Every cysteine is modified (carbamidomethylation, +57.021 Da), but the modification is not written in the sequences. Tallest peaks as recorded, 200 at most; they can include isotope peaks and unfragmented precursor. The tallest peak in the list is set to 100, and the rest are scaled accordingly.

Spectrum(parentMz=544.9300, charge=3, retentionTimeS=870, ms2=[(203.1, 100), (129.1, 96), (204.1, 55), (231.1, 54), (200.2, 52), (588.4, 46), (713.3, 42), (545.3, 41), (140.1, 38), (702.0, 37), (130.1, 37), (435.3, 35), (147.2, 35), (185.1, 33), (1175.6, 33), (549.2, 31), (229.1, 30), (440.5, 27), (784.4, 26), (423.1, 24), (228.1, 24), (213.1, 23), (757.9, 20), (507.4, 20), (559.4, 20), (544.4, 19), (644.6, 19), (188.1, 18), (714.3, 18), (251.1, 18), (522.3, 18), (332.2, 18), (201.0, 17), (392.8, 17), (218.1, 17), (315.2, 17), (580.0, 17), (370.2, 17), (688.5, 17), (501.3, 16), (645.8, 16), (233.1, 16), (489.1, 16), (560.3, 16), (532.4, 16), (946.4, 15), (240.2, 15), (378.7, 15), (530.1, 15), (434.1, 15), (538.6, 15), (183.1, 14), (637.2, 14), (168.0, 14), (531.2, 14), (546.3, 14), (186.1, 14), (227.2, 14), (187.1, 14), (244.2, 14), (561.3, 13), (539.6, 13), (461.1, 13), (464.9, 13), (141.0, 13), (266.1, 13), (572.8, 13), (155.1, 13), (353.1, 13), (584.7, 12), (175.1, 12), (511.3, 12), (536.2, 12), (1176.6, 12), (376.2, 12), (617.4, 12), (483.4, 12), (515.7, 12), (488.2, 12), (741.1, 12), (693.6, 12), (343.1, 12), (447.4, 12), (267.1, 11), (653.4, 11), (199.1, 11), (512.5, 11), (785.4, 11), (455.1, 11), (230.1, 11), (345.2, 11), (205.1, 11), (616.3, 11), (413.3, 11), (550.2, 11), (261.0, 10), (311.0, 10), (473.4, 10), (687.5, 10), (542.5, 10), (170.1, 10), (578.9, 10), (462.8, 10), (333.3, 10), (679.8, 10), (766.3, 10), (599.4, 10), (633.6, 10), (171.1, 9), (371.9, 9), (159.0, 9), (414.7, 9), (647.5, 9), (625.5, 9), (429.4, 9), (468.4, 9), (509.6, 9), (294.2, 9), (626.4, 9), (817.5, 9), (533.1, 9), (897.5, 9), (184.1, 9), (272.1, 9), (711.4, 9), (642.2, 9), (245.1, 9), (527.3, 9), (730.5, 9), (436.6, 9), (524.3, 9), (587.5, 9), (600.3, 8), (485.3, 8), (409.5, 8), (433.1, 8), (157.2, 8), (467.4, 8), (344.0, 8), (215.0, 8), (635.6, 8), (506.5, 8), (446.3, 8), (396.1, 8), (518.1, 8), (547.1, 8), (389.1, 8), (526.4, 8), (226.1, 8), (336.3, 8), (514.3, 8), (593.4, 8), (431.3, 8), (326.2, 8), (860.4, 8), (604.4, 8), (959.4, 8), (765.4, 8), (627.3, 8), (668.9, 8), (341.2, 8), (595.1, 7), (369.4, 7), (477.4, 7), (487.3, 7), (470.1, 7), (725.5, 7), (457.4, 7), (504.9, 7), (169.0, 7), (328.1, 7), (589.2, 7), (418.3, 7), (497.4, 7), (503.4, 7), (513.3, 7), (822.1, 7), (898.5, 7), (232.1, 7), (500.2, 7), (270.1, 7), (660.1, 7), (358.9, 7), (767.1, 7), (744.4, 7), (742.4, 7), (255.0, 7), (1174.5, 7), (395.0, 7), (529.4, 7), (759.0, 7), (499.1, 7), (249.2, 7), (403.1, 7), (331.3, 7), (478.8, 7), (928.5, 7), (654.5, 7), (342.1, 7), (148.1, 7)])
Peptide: TENLNDEEKLN[Deamidated]NAK
Est. probability: 0.90
Other candidates: TENLNDEEKLNN[Deamidated]AK 0.05
PTMs: deamidation on N11
Formula: C66H109N19O29
Calculated monoisotopic mass: 1631.7639 Da
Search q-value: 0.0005
Observed mass: 1631.768 Da
Stretches of unproven order: T1-E2, N5-D6, K9-L10
Fragment matches, assuming the first: 129.1 y1-H2O | 147.2 y1 | 200.2 y2-H2O | 203.1 a2 | 218.1 y2 | 231.1 b2 | 328.1 b3-NH3 | 332.2 y3 | 345.2 b3 | 409.5 y7^2 | 447.4 y4 | 473.4 b8^2 | 588.4 y10^2 | 688.5 y6 | 702.0 y12^2 | 817.5 y7 | 946.4 y8 | 1175.6 y10 | 1176.6 y10 M+1

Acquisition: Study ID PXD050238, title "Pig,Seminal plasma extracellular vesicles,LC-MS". Species sampled: Sus scrofa domesticus. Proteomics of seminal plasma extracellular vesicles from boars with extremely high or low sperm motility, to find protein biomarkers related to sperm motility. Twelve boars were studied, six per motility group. Extracellular vesicles isolated from seminal plasma by differential ultracentrifugation and 0.22 µm filtration; lysed in 8 M urea, reduced, alkylated, trypsin-digested by FASP; C18 nano-LC with 12-step separation on Orbitrap Fusion, data-dependent MS/MS. Experimental condition: strain: Yorkshire; material: seminal plasma extracellular vesicles; extract: ultracentrifugation-isolated vesicles, urea lysis, FASP trypsin digest. Proteins were digested with trypsin. For these measurements the instrument was Orbitrap Fusion and fragmentation was done by HCD. Fragment tolerance: 0.5 m/z.